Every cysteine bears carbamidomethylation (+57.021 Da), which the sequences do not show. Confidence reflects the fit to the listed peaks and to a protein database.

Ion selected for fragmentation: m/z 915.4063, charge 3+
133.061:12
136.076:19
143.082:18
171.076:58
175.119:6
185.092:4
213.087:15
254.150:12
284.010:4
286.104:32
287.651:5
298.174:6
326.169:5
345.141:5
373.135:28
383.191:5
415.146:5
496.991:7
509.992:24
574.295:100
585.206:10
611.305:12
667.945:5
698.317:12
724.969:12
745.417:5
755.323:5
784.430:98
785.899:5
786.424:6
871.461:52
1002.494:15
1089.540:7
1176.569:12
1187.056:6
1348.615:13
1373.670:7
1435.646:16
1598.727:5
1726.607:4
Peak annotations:
175.119  y1
574.295  y5
287.651  y5^2+
784.430  y7
871.461  y8
1002.494  y9
1089.540  y10
1176.569  y11
1348.615  y13
1435.646  y14
1598.727  y15
171.076  b1
286.104  b2
373.135  b3
755.323  b7
143.082  a1
345.141  a3
185.092  int. SP
213.087  int. PD
298.174  int. SPL
326.169  int. PDL
383.191  int. PDLG
415.146  int. DSPD
611.305  int. PDLGLD
136.076  Imm-Y
Peptide candidates:
1) [Acetyl]-QDSPDLGLDYYSGDSSMSPLPSQSR 0.99
Theoretical neutral mass: 2743.1919 Da
Intensity explained: 81%
Organism: Homo sapiens
Observed mass: 2743.197 Da

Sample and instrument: Sample species: Homo sapiens. Dissociation method: HCD.